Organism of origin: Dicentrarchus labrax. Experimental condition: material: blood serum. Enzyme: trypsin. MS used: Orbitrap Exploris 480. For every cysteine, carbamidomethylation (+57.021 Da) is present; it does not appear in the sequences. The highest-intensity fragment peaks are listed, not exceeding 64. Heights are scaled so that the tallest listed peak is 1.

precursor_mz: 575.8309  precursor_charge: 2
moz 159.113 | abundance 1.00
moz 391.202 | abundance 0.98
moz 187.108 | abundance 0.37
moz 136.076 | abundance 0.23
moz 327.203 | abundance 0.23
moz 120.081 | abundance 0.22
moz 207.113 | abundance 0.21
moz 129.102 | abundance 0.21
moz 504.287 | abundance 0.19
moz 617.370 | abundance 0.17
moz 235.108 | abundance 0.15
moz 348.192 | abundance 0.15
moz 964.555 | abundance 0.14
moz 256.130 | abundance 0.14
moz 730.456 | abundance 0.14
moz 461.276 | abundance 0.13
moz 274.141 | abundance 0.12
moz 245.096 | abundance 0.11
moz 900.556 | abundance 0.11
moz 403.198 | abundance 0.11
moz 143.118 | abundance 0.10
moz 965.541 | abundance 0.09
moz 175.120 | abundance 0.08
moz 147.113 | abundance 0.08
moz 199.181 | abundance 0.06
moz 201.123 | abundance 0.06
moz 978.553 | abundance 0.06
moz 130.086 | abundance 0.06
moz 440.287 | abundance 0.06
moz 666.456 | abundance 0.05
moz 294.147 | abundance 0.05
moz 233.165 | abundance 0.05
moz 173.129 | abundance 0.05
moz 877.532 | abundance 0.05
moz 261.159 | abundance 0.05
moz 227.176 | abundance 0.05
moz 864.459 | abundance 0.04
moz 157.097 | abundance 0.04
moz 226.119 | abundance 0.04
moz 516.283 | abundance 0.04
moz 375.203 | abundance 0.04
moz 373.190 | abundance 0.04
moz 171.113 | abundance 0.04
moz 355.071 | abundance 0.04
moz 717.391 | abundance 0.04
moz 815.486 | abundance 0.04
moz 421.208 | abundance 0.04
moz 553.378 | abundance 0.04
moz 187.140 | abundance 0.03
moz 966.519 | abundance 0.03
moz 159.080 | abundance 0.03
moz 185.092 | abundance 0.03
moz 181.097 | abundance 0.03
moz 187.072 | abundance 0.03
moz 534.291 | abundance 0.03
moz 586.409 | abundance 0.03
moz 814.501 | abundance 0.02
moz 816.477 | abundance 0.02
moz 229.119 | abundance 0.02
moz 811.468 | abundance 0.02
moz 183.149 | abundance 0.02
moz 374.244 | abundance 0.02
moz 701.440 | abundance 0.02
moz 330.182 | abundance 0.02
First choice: SVSFIIIPM[Oxidation]K [0.99]
Elemental formula: C54H91N11O14S
Theoretical neutral mass: 1149.6468 Da
Error: +0.4 ppm
Bond coverage: 8 of 9
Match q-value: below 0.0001
Taxon: Dicentrarchus labrax
Observed mass: 1149.647 Da
Residues the ladder does not order: S1-V2
Peak annotations:
mz,ion
147.113,y1
294.147,y2
391.202,y3
504.287,y4
617.370,y5
730.456,y6
877.532,y7
964.555,y8
187.108,b2
274.141,b3
421.208,b4
534.291,b5
129.102,y1-H2O
130.086,y1-NH3
327.203,y3-CH4SO
373.190,y3-H2O
440.287,y4-CH4SO
666.456,y6-CH4SO
900.556,y8-CH4SO
256.130,b3-H2O
403.198,b4-H2O
516.283,b5-H2O
159.113,a2
199.181,internal II-CO
207.113,internal SF-CO
227.176,internal II
233.165,internal FI-CO
235.108,internal SF
245.096,internal PM[Oxidation]
261.159,internal FI
330.182,internal SFI-H2O
348.192,internal SFI
374.244,internal FII
461.276,internal SFII
120.081,F immonium